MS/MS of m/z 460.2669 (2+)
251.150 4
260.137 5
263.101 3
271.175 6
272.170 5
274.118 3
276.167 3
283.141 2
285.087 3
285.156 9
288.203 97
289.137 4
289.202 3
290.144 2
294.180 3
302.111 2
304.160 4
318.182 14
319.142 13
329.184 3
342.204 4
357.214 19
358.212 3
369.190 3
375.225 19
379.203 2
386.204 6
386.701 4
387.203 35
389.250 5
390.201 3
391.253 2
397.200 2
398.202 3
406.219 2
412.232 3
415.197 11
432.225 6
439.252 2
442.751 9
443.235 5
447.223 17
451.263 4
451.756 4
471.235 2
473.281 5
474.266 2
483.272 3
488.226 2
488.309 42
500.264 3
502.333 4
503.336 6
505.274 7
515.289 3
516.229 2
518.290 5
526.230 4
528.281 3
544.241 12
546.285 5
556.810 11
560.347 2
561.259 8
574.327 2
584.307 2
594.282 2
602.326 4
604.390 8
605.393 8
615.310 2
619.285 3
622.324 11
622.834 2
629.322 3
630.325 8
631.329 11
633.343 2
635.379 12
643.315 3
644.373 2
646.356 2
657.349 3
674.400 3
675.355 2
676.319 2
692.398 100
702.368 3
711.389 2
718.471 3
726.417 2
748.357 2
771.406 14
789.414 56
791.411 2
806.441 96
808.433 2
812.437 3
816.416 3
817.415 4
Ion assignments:
285.156 b3
318.182 GFL internal
319.142 NGF internal
342.204 LEV internal
357.214 y3-H2O
375.225 y3
390.201 FLE internal
415.197 b4-NH3
432.225 b4
447.223 GFLE internal
451.263 p-H2O^2
451.756 p-NH3^2
488.309 y4
528.281 b5-NH3
635.379 y5
692.398 y6
789.414 y7-NH3
806.441 y7
Ranking:
* LNGFLEVK (0.99)
Mods: none
Formula: C43H70N10O12
Precursor error: +1.9 ppm
Share of listed intensity explained: 49%
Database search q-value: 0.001
Protein match: FHA domain protein (MXAN_3104, Q1D7R6)
Taxon: Myxococcus xanthus
Observed mass: 918.519 Da
Residues the ladder does not order: E6-K8

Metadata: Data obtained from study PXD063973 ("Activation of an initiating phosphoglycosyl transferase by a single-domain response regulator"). Organism(s): Myxococcus xanthus DK 1622. The sample: strain: DK1622 background; material: cells. Protein cleavage by trypsin. MS instrument: Orbitrap Exploris 480 | fragmentation: HCD.